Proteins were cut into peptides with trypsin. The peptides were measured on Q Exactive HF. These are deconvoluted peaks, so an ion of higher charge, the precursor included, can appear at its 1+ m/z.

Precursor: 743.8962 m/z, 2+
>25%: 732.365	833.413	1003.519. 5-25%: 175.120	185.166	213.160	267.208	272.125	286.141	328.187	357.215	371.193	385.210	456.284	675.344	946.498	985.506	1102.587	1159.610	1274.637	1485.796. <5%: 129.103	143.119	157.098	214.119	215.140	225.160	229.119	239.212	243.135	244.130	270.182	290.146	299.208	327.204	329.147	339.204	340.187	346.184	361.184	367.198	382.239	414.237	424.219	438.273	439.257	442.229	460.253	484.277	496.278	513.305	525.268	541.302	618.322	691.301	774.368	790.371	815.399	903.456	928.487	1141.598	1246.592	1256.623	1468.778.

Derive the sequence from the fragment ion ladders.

The neutral mass is 1485.778 Da for the 2+ precursor at m/z 743.8962.

From the C-terminus, the y series, with water plus one proton (19.018) as its origin:
y1 175.120: +156.102 = R
y2 290.146: +115.026 = D
y3 361.184: +71.038 = A
y4 460.253: +99.069 = V
y6 618.322: +158.069 = perhaps A + S, or G + T (order unknown)
y7 675.344: +57.022 = G
y8 732.365: +57.021 = G
y9 833.413: +101.048 = T
y10 946.498: +113.085 = L/I
y11 1003.519: +57.021 = G
y12 1102.587: +99.068 = V
y13 1159.610: +57.023 = G
y14 1274.637: +115.027 = D
From the final y ion to the whole peptide (MH+): 212.15 = perhaps L/I + V (order unknown)

b series, N-terminal end first, starting from the mass of a proton (1.007):
b2 213.160: +212.153 = perhaps L/I + V (order unknown)
b3 328.187: +115.027 = D
b4 385.210: +57.023 = G
b5 484.277: +99.067 = V
b6 541.302: +57.025 = G

Result: [212.153 Da]DGVGLTGG[158.069 Da]VADR, incomplete where a mass is shown. Read L as L or I.

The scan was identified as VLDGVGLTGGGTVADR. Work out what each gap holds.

VL weighs 212.152, for the gap of 212.153.
GT weighs 158.069, for the gap of 158.069.
Its calculated mass is 1485.779 Da, and the precursor gives 1485.778.

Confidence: secure
Fragment ions: {"1003.519": "y11+", "833.413": "y9+", "732.365": "y8+", "1274.637": "y14+", "185.166": "a2+", "175.120": "y1+", "946.498": "y10+", "272.125": "int. DGV", "385.210": "b4+", "1159.610": "y13+", "213.160": "b2+", "675.344": "y7+", "985.506": "y11-H2O+", "456.284": "a5+", "1102.587": "y12+", "286.141": "int. LDG", "357.215": "a4+", "328.187": "b3+", "329.147": "int. DGVG", "361.184": "y3+", "541.302": "b6+", "618.322": "y6+", "129.103": "int. GV-CO", "513.305": "a6+", "1256.623": "y14-H2O+", "484.277": "b5+", "215.140": "int. LT", "157.098": "int. GV", "460.253": "y4+", "214.119": "int. GVG", "1141.598": "y13-H2O+", "367.198": "b4-H2O+", "327.204": "int. GVGL", "815.399": "y9-H2O+", "229.119": "int. LD", "290.146": "y2+", "270.182": "int. VGL", "928.487": "y10-H2O+"}